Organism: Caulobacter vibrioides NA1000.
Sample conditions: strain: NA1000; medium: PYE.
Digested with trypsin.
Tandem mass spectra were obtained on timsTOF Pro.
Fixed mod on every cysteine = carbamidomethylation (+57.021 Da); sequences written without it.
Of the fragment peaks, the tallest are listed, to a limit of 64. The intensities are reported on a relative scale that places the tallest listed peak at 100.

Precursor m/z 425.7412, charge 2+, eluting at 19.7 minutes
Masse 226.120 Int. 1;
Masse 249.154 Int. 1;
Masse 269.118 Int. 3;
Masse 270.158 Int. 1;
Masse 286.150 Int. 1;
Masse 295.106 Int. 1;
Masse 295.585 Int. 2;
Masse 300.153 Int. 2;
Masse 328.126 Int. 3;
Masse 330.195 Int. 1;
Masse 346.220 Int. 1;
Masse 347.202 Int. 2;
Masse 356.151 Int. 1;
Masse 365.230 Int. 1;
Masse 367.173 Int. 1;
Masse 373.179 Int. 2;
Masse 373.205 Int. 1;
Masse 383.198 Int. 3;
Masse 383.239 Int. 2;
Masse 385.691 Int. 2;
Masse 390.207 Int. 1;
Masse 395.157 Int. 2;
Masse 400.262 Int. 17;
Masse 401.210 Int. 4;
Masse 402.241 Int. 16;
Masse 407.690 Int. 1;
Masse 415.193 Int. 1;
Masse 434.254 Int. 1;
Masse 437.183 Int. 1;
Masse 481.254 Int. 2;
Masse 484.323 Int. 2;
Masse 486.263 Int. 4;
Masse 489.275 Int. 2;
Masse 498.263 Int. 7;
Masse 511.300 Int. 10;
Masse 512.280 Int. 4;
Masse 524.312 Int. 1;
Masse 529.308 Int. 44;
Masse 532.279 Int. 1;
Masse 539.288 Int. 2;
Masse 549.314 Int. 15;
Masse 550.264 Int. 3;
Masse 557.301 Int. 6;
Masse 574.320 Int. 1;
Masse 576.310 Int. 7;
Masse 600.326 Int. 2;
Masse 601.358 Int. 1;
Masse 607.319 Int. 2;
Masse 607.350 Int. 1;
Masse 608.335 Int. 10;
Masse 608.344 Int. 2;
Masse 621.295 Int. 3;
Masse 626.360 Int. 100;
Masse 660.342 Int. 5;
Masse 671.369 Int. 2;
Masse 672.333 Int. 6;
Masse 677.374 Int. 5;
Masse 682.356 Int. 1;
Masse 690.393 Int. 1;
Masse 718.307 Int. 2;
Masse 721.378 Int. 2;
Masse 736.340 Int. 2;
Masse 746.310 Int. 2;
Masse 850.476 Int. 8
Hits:
1. (pyro)-QIPERPK, probability 85%
2. other, probability 15%
Modified residues: cyclisation to pyroglutamate on the N-terminus
Elemental formula: C38H63N11O11
Precursor mass error: -3.5 ppm
Intensity explained: 54%
Bond coverage: 4 of 6
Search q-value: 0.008
Taxon: Caulobacter vibrioides
Measured neutral mass: 849.468 Da
Annotated peaks:
ion	m/z
y5	626.360
y4	529.308
y3	400.262
y4-H2O	511.300
precursor	850.476
y4-NH3	512.280
y3-NH3	383.239
y5-H2O	608.344
b5	607.319
int(ER)	286.150